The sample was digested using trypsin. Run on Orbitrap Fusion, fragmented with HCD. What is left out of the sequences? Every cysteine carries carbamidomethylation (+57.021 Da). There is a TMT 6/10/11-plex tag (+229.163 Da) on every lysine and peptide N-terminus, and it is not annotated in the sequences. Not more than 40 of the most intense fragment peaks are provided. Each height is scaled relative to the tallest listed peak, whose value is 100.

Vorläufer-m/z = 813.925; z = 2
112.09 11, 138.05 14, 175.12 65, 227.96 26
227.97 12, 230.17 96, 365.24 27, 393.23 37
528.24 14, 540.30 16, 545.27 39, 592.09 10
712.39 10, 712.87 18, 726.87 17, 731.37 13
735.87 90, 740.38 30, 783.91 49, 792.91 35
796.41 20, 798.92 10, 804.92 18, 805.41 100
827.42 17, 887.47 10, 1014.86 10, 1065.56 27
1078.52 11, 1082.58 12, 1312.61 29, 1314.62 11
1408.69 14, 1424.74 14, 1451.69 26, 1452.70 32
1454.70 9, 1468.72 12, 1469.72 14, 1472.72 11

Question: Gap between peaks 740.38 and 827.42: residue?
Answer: The peaks are 87.04 apart, matching serine (S) with residue mass 87.03.

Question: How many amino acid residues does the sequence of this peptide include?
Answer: It contains 12 residues.

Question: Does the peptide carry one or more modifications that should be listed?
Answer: No modifications to list.

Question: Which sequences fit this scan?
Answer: YFAESVRPGSER
Assignment confidence: confident

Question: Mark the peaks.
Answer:
precursor-NH3++: 805.41
tag ion: 230.17
y1+: 175.12
y5+: 545.27
b1+: 393.23
b4+: 740.38
a1+: 365.24
b7-NH3+: 1065.56
precursor-H2O++: 804.92
b11++: 726.87
b5+: 827.42
b2+: 540.30
y5-NH3+: 528.24
b7+: 1082.58
imm(R-NH3): 112.09
a4+: 712.39
y8+: 887.47